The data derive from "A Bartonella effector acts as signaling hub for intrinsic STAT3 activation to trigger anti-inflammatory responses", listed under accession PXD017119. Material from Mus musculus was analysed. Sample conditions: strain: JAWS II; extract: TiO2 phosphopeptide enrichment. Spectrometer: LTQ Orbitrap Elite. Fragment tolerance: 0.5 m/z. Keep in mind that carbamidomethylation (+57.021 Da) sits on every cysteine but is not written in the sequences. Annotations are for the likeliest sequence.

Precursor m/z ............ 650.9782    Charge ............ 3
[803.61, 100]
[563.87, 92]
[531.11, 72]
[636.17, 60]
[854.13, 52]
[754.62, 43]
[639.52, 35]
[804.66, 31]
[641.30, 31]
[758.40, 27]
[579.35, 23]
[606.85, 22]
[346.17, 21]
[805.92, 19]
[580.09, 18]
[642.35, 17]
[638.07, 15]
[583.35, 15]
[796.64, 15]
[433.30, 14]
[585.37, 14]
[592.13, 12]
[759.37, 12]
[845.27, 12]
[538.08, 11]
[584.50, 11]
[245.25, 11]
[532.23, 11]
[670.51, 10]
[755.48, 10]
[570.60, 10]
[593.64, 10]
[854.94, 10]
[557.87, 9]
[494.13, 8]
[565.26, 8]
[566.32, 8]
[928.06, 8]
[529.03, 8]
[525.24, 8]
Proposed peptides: unassigned